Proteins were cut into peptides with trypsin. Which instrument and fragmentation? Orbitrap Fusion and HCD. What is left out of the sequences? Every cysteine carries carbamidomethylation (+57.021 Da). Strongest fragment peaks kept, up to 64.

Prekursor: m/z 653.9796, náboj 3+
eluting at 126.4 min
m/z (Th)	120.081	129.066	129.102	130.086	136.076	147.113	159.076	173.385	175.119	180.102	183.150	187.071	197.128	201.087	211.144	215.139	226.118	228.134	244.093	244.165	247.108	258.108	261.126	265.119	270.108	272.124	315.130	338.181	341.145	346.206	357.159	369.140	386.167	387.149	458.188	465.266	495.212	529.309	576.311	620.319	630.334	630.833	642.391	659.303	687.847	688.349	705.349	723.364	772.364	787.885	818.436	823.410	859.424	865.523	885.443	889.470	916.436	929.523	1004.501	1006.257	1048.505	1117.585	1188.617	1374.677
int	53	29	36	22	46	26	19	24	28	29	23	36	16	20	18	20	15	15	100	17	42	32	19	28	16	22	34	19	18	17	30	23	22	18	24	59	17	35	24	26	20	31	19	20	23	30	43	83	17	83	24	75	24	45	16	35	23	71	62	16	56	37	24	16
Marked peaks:
y(1) +K 147.113
y(5) 576.311
y(6) +E 705.349
y(7) +I 818.436
y(8) +A 889.470
y(9) +D 1004.501
y(10) +L 1117.585
y(11) +A 1188.617
y(12)^2 +A 630.334
y(13) +D 1374.677
y(13)^2 687.847
y(14)^2 +A 723.364
y(15)^2 +E 787.885
y(16)^2 +A 823.410
y(18)^2 +DA 916.436
b(2) +GA 129.066
b(3) +D 244.093
b(4) +A 315.130
b(5) +A 386.167
y(1)-H2O 129.102
y(1)-NH3 130.086
internal AD-CO 159.076
internal AD 187.071
internal AE 201.087
internal ADA 258.108
internal AAE 272.124
internal DAAE 387.149
y(13)^2 iso1 688.349
Putative peptide: GADAAEADAALDAIEESGRK
Assignment confidence: firm, 99%
PTMs: none; Chemical formula: C79H130N24O34; Monoisotopic mass: 1958.9181 Da; Precursor mass error: -0.6 ppm; Share of listed intensity explained: 51%; Bond coverage: 15 of 19